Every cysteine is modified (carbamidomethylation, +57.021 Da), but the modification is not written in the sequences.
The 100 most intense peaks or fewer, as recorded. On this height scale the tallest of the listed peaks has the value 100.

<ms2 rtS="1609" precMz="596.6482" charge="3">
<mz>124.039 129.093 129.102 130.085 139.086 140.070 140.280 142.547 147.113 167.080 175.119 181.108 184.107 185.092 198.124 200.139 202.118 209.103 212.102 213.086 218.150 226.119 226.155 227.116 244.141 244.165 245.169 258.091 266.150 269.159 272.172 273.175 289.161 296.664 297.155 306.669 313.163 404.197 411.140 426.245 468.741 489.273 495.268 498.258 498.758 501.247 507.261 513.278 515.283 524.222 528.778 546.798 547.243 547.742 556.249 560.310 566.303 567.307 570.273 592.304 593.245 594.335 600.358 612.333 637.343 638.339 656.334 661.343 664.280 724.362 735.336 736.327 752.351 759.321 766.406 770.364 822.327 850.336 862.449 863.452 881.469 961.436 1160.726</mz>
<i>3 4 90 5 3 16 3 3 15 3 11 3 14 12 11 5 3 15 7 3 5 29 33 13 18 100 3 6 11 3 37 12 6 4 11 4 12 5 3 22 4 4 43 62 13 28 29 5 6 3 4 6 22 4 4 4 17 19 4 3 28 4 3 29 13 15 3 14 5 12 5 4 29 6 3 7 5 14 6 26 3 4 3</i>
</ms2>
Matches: {"AKS[Phospho]PVKEDIKPPAEAK": "probable"}
Modified residues: phosphorylation on S3
Molecular formula: C76H131N20O27P
Calculated monoisotopic mass: 1786.9230 Da
Precursor mass error: -0.1 ppm
Matched intensity: 21%
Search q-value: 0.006
Species: Mus musculus
Neutral mass: 1786.923 Da
Assignments: 147.113 y1; 218.150 y2; 515.283 y5; 612.333 y6; 306.669 y6^2; 200.139 b2; 129.102 y1-H2O; 130.085 y1-NH3; 498.258 y5-NH3; 269.159 b3-H3PO4

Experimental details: Species: Mus musculus. Digested with trypsin. Instrument used: Q Exactive.